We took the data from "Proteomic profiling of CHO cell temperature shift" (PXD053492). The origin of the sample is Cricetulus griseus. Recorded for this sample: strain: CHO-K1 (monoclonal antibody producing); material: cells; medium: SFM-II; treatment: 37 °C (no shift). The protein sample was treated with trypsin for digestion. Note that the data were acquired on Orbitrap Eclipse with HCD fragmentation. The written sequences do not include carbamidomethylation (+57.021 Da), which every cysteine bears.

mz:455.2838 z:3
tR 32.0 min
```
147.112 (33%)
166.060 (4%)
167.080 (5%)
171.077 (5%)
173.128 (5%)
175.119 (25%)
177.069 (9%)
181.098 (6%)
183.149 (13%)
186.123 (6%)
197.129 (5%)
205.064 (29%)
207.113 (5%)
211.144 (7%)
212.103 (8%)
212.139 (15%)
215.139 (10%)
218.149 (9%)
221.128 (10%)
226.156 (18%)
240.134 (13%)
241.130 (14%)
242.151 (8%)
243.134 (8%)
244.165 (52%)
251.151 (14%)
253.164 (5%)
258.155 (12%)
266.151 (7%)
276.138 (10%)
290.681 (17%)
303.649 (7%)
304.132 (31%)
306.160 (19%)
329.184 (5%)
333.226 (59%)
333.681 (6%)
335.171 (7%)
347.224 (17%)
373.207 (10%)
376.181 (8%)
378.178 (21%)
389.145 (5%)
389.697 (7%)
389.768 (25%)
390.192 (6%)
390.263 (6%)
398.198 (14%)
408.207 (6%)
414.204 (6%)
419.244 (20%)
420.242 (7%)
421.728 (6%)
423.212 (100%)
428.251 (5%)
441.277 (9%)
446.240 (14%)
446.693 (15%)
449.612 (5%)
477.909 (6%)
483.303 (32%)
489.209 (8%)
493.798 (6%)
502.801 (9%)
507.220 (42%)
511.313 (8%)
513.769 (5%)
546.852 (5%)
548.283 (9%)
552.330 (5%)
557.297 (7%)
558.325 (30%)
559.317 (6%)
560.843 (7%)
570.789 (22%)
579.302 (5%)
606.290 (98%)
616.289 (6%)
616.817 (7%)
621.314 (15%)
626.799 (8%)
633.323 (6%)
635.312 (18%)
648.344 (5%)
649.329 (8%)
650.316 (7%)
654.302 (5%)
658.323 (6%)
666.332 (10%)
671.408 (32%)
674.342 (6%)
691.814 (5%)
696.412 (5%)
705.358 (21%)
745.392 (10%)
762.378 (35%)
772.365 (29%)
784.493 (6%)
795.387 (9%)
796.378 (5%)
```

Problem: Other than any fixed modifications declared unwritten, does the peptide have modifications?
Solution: None to report.

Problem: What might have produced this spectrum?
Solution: TRPKPIITNVPK [near certain]

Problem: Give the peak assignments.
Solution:
- 244.165: y2
- 147.112: y1
- 483.303: b4
- 671.408: y6
- 558.325: y5
- 226.156: y2-H2O
- 290.681: b5++
- 347.224: b6++
- 241.130: b2-NH3
- 258.155: b2
- 441.277: y8++
- 502.801: b9-NH3++
- 511.313: b9++
- 242.151: b4++
- 560.843: b10++
- 784.493: y7
- 552.330: b10-NH3++
- 428.251: int(ITNV)
- 449.612: precursor-NH3+++
- 329.184: int(ITN)
Likely interfering peptide: M(ox)GVVECAK [z=2] - b2 205.064, y2 218.149, b3 304.132, y3 378.178, y4 507.220, y5 606.290, y6 705.358, y7 762.378